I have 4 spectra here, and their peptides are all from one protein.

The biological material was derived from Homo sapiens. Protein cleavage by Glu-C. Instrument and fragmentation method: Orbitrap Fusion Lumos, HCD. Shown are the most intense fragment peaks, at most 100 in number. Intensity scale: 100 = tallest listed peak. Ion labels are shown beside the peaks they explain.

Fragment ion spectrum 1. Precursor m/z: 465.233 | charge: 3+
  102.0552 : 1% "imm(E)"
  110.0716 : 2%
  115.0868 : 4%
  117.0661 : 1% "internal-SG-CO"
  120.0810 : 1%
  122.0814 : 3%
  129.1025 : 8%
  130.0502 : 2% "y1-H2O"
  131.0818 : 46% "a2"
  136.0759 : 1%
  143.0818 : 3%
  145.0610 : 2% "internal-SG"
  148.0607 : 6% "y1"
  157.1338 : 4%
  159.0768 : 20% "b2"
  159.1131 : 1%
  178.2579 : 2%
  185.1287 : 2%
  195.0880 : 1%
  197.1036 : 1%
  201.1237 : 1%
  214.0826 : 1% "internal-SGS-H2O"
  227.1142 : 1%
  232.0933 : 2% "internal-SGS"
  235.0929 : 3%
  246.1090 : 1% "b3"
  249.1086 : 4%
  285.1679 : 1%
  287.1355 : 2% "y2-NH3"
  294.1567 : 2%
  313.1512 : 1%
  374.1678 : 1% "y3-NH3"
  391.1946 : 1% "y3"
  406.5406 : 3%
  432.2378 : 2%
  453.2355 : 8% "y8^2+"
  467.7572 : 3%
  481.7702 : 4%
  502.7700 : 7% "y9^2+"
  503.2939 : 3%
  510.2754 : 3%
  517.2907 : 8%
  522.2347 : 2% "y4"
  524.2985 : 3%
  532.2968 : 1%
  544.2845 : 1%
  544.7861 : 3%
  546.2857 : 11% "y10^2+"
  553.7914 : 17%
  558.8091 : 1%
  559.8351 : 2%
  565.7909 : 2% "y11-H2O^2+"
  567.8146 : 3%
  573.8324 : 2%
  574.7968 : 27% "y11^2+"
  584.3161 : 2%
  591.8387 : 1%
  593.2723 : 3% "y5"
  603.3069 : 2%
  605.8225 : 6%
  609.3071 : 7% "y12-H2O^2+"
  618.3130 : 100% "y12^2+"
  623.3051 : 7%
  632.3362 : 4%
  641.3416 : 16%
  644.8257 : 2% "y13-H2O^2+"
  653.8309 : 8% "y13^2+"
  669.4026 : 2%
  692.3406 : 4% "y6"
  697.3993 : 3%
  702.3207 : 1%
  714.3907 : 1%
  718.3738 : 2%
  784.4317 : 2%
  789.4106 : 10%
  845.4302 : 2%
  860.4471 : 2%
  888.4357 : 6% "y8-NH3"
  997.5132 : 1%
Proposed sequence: SASGSVGRVAMSRE (near certain)

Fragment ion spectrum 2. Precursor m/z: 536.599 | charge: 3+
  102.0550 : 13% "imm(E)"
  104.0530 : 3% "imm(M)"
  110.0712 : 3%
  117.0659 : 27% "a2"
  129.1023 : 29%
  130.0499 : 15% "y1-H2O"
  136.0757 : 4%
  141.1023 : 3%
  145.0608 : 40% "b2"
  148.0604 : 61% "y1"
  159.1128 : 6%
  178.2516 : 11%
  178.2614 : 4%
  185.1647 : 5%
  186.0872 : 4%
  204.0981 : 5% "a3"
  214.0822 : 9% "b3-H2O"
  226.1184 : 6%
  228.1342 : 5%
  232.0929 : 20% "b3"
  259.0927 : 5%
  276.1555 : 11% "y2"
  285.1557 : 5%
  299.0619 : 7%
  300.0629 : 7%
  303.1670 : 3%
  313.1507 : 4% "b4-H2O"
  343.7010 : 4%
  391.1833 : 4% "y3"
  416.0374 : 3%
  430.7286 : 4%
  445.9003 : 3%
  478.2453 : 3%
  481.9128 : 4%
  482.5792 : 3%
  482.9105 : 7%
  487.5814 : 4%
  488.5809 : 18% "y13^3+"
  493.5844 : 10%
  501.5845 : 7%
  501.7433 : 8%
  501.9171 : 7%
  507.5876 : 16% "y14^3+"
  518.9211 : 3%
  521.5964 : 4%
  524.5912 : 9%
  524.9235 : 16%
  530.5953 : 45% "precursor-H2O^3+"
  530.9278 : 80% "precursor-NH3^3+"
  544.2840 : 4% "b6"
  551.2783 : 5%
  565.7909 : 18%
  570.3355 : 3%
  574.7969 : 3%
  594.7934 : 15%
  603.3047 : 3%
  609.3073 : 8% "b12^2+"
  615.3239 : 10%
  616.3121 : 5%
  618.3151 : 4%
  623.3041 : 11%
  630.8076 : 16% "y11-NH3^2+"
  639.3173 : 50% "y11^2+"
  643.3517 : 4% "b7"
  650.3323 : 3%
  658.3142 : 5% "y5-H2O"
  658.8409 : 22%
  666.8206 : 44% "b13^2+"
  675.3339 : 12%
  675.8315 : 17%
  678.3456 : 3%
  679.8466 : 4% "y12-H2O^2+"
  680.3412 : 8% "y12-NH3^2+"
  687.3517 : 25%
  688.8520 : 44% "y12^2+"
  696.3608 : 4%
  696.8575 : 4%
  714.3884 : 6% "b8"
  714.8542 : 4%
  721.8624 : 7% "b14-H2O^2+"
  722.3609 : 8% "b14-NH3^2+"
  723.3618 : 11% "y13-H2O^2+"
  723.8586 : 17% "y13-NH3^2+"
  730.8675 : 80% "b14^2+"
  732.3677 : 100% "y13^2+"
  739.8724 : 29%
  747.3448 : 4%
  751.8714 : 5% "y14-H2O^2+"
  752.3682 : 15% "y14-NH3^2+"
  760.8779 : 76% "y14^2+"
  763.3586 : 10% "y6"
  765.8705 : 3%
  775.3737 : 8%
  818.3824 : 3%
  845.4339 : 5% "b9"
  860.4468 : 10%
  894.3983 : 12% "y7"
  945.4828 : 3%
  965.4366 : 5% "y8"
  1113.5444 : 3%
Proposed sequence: SGSVGRVAMSREDKE (near certain)

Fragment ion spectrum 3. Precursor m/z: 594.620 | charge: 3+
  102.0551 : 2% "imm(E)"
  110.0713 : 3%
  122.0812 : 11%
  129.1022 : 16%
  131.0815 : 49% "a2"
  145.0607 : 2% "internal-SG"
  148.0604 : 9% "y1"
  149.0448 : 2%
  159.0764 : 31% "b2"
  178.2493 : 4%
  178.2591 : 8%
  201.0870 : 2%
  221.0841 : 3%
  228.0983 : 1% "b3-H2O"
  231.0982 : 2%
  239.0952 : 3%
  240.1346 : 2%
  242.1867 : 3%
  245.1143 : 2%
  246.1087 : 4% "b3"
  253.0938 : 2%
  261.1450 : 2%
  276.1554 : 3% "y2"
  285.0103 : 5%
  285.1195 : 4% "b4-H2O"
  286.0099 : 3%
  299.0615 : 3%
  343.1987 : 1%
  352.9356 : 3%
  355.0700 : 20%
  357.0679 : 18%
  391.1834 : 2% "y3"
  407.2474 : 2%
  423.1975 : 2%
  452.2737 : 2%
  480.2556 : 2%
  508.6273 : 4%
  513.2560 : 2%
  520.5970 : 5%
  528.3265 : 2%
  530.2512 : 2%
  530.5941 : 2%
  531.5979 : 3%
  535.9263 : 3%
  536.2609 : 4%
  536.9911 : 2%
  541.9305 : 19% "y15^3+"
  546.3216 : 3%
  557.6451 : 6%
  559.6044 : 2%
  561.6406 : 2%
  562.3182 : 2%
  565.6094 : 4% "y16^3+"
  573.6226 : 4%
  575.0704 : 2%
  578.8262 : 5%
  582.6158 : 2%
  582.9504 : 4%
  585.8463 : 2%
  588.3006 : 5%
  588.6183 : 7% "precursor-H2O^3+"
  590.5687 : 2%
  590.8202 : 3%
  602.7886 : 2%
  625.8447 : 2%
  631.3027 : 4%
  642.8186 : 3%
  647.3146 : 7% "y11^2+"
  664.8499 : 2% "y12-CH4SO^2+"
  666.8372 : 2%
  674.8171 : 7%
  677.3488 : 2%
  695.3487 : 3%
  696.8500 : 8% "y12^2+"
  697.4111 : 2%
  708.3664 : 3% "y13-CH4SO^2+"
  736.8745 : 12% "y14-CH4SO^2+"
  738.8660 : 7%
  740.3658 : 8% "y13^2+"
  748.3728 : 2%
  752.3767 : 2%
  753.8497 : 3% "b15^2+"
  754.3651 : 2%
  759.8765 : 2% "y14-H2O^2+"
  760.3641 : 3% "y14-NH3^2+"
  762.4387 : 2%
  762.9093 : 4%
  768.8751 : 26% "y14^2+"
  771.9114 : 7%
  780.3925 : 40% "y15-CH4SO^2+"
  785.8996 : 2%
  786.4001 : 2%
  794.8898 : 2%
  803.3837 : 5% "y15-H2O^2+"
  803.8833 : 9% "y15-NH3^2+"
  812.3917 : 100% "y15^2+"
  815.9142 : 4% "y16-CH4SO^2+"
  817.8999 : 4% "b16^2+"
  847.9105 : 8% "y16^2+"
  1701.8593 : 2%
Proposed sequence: SASGSVGRVAM(+15.99)SREDKE (near certain)

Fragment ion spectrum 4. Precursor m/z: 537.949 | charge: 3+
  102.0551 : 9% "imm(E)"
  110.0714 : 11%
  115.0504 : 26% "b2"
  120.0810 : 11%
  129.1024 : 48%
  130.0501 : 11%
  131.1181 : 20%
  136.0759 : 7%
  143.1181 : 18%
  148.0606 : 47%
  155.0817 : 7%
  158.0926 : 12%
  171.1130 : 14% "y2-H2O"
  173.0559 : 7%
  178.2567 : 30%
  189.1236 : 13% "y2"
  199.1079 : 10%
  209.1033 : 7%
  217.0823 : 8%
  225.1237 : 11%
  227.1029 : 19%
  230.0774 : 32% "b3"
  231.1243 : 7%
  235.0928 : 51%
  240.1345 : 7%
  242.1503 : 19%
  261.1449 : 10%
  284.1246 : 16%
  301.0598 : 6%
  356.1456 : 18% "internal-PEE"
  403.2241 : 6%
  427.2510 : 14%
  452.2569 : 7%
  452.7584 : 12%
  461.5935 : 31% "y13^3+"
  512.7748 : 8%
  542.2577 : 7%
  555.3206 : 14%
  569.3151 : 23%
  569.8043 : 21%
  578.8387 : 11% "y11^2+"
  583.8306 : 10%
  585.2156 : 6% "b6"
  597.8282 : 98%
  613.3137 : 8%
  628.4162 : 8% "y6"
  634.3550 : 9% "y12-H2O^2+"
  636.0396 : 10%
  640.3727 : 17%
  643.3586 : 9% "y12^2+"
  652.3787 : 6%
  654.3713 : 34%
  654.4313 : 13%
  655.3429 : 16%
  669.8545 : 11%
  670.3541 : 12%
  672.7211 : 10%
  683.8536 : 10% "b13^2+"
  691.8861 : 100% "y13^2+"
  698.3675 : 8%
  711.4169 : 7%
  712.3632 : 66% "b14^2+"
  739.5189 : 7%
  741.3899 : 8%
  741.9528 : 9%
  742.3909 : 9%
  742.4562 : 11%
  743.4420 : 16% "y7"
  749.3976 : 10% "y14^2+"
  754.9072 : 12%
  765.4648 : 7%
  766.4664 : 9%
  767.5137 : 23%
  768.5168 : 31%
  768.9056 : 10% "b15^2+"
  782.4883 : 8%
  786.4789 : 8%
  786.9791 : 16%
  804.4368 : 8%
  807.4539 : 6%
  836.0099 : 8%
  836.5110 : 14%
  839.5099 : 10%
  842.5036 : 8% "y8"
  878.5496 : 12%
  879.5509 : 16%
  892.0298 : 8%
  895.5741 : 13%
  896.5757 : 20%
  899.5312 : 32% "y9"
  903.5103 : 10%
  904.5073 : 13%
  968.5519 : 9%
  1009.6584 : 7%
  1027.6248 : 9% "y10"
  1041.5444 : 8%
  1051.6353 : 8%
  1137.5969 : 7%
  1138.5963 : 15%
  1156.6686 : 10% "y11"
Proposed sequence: GGDPEEKGVDRLLGLG (near certain)

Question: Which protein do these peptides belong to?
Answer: Multiple myeloma tumor-associated protein 2 (MMTAG2, Q9BU76).

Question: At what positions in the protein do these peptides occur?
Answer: GGDPEEKGVDRLLGLG (107-122), SASGSVGRVAMSRE (123-136), SASGSVGRVAMSREDKE (123-139), SGSVGRVAMSREDKE (125-139).

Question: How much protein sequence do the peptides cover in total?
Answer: Together they cover 33 out of 263 residues (13%).